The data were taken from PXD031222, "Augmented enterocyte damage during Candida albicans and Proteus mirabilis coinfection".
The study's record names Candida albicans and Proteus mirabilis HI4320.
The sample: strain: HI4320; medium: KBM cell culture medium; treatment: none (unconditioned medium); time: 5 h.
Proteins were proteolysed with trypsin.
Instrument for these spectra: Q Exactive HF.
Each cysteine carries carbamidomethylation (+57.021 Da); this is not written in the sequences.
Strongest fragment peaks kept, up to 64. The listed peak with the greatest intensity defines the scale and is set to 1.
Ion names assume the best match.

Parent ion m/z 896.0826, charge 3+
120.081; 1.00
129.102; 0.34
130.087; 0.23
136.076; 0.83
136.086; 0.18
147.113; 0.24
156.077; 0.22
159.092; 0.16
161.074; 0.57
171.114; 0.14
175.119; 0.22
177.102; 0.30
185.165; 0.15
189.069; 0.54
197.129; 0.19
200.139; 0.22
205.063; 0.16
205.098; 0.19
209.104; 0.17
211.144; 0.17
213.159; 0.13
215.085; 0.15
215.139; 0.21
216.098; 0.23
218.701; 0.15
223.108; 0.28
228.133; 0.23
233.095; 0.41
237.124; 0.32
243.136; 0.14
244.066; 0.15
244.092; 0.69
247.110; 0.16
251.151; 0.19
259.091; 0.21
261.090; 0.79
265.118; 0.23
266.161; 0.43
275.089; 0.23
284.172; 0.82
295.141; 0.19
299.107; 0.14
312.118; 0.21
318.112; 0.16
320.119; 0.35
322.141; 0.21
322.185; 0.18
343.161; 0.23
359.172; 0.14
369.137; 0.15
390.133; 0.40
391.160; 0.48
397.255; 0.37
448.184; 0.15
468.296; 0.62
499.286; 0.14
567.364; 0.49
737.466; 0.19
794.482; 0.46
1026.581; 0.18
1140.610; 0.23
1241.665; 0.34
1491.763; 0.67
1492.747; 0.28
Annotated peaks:
120.081,immonium F
136.076,immonium Y
284.172,y2
261.090,int ME
244.092,int DQ
1491.763,y14
468.296,y4
161.074,a2
189.069,b2
567.364,y5
391.160,int FDQ
794.482,y8
266.161,y2-H2O
233.095,int MT
390.133,int MEE
397.255,y3
129.102,y1-H2O
1241.665,y12
237.124,int YT-CO
177.102,int GF-CO
147.113,y1
228.133,int QV
216.098,int TN
1140.610,y11
130.087,y1-NH3
265.118,int YT
343.161,int DQV
200.139,int QV-CO
259.091,int EE
205.098,int GF
251.151,int LH
737.466,y7
322.185,int ALH
1026.581,y10
247.110,int YT-H2O
448.184,int GFDQ
215.085,int MT-H2O
185.165,int IV-CO
171.114,int GI
213.159,int IV
Best match: GMMEEAGFDQVSYTNMTGGIVALHK - confident
Elemental formula: C115H180N30O38S3 | Theoretical neutral mass: 2685.2237 Da | Precursor mass error: +0.8 ppm | Share of listed intensity explained: 76% | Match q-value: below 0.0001 | Neutral mass: 2685.226 Da | Residues the ladder does not order: G1-M2, M3-V11, S12-Y13, M16-T17, G19-I20